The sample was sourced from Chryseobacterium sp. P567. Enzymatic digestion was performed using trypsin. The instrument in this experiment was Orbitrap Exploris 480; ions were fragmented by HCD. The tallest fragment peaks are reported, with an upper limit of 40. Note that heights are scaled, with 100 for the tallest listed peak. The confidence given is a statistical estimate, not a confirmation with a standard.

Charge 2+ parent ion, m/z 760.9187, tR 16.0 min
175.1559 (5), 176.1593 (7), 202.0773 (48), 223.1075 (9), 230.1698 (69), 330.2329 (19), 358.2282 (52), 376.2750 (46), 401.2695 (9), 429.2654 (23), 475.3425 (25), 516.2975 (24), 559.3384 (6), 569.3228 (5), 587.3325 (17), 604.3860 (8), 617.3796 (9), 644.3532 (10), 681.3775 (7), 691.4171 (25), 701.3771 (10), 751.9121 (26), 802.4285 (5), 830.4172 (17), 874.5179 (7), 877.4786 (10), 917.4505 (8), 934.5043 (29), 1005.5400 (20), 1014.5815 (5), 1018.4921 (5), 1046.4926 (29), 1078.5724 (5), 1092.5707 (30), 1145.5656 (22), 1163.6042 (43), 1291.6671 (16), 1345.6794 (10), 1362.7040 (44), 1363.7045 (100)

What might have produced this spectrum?
[+229.1629]-QASAGGESEVK[+229.1629]
Conf.: 99%
Other candidates: -

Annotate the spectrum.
{"y1": 376.28, "y2": 475.34, "y3": 604.39, "y4": 691.42, "y6": 877.48, "y7": 934.50, "y8": 1005.54, "y9": 1092.57, "y10": 1163.60, "b1": 358.23, "b2": 429.27, "b3": 516.30, "b4": 587.33, "b5": 644.35, "b6": 701.38, "b7": 830.42, "b8": 917.45, "b9": 1046.49, "b10": 1145.57, "b4-H2O": 569.32, "a1": 330.23, "a2": 401.27, "a4": 559.34, "a7": 802.43, "a9": 1018.49, "prec-H2O++": 751.91, "intact tag": 230.17}

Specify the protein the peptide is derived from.
Small ribosomal subunit protein bS18 (rpsR, A0A1Z3W0Y0, Chryseobacterium indologenes), residues 9 to 19.